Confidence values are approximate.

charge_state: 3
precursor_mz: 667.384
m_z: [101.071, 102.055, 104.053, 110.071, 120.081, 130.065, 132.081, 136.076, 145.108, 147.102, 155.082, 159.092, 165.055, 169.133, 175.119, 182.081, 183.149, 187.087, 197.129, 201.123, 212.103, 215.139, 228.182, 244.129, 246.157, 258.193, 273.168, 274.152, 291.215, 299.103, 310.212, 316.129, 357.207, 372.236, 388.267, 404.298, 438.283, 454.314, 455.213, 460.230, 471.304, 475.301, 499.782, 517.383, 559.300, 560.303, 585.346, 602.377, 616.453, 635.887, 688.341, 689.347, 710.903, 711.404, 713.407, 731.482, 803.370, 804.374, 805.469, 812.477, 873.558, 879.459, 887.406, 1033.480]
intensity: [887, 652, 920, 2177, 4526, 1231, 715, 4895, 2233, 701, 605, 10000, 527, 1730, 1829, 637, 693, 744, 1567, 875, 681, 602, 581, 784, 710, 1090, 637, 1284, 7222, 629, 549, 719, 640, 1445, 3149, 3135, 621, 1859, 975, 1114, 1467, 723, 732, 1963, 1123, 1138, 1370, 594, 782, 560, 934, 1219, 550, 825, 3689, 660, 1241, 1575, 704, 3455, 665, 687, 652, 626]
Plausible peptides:
* [iTRAQ4plex]-QVVNQVWEAADVLIK[iTRAQ4plex]	confident, 99%
Calculated mass: 1999.1346 Da
From protein: E3 ubiquitin-protein ligase HUWE1 (Huwe1, Q7TMY8)
Observed mass: 1999.130 Da
Labelled peaks:
101.071: imm(Q)
102.055: imm(E)
145.108: cleaved tag
159.092: imm(W)
273.168: b1
291.215: y1
372.236: b2
404.298: y2
471.304: b3
517.383: y3
585.346: b4
616.453: y4
713.407: b5
731.482: y5
812.477: b6
873.558: y7

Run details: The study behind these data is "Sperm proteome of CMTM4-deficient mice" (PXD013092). The specimen is from Mus musculus. Recorded for this sample: material: sperm; itraq mix: Cmtm4 knockout and wild type. Proteins were proteolysed with trypsin. The instrument used was Q Exactive.